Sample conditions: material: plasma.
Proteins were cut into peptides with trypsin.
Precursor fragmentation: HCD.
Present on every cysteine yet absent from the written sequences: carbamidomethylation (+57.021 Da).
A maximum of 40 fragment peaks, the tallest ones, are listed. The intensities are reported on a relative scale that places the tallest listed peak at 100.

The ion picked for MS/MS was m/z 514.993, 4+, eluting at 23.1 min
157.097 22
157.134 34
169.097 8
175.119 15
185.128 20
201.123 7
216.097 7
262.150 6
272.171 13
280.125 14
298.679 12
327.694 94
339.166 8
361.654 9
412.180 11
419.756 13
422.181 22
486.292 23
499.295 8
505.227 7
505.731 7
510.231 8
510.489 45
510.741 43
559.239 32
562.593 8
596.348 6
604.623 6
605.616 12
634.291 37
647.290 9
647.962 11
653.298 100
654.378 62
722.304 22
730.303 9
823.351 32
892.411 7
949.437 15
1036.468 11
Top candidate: VGSQYRLEDSVTYHCSR (confidence 99%)
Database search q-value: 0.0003
Measured neutral mass: 2055.943 Da
Order not shown by the fragments: S3-Q4, Y5-D9, S10-V11
Ions assigned:
m/z 157.097: b2
m/z 175.119: y1
m/z 201.123: int(VT)
m/z 216.097: int(SQ)
m/z 262.150: y2
m/z 280.125: y4²⁺
m/z 361.654: y5²⁺
m/z 412.180: y6²⁺
m/z 422.181: y3
m/z 505.227: y8²⁺
m/z 505.731: y8²⁺ 13C
m/z 510.489: p-H2O⁴⁺
m/z 510.741: p-NH3⁴⁺
m/z 559.239: y4
m/z 562.593: y13³⁺
m/z 634.291: y15³⁺
m/z 653.298: y16³⁺
m/z 722.304: y5
m/z 823.351: y6